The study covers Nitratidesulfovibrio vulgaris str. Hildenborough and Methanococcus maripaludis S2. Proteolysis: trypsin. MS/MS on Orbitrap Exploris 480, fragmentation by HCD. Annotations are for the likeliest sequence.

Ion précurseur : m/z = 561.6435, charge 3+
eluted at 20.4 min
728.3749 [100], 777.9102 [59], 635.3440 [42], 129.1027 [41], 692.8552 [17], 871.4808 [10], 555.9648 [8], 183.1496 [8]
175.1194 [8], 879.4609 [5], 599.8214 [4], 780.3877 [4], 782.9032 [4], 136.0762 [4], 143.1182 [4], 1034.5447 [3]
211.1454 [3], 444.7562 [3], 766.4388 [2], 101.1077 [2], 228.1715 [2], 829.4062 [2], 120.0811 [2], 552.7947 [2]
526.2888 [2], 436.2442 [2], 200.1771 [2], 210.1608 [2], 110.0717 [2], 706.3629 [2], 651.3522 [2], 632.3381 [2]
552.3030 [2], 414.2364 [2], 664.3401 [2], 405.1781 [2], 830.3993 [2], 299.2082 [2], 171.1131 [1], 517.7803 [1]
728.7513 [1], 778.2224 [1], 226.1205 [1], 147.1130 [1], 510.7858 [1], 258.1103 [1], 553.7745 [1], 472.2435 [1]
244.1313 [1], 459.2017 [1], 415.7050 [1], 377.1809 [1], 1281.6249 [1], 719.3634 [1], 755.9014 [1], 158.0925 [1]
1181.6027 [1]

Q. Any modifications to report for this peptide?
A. No reportable modification.

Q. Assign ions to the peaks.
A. y(1) +R = 175.12 | y(5) = 635.34 | y(7)++ +PR = 444.76 | y(8)++ +Y = 526.29 | y(9)++ +F = 599.82 | y(11)++ +DA = 692.86 | y(12)++ +A = 728.37 | y(13)++ +V = 777.91 | b(2) +KV = 228.17 | b(3) +A = 299.21 | b(4) +D = 414.24 | b(6) +AF = 632.34 | y(1)-NH3 = 158.09 | y(7)-NH3 = 871.48 | y(7)-NH3++ = 436.24 | y(8)-NH3 = 1034.54 | y(8)-NH3++ = 517.78 | y(9)-NH3 = 1181.60 | y(12)-H2O++ = 719.36 | b(2)-H2O = 210.16 | b(2)-NH3 = 211.15 | a(1) = 101.11 | a(2) = 200.18 | parent-NH3+++ = 555.96 | int VA-CO = 143.12 | int VA = 171.11 | int ADA = 258.11 | int ADAF = 405.18 | F immonium = 120.08 | Y immonium = 136.08

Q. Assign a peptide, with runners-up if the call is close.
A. KVADAFYPRPVTYR
Chance of being right: 99%

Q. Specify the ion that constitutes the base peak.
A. At m/z 728.3749: y(12)++, corresponding to the last 12 residues (ADAFYPRPVTYR), charge 2+.

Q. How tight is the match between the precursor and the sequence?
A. Calc. m/z 561.6386, error +8.7 ppm.

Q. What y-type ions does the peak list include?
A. y1, y5, y7, y8, y9, y11, y12 and y13.

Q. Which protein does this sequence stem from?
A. Phosphoenolpyruvate synthase (ppsA, Q6LY97, Methanococcus maripaludis), residues 525 to 538.